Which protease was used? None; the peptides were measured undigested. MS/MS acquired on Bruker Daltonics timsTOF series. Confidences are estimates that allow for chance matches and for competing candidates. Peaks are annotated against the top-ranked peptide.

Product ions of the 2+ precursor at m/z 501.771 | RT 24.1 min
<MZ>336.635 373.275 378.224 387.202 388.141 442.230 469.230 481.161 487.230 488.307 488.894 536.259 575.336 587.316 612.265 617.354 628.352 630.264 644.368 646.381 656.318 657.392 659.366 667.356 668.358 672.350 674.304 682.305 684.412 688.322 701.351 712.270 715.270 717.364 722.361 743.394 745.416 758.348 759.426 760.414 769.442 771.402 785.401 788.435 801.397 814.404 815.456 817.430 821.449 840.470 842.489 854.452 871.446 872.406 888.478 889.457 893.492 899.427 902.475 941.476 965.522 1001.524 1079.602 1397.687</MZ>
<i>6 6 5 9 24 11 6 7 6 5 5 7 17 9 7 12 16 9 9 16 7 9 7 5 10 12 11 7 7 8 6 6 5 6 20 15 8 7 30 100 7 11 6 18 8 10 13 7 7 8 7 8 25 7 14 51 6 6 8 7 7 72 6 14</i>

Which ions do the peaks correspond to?
ion	m/z
y3	373.275
int(NASD)	388.141
y4	488.307
y5	575.336
b6-H2O	612.265
y6-H2O	628.352
b6	630.264
y6	646.381
y7-NH3	743.394
y7	760.414
b8	871.446
y8	889.457

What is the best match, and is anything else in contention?
LENASDIKL - secure, 99%

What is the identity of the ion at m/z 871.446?
For m/z 871.446, the assignment is b8: the first 8 residues (LENASDIK), charge 1+.

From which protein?
ATP-binding cassette sub-family F member 1 (ABCF1, Q8NE71), residues 298 to 306.

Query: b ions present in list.
b6 and b8.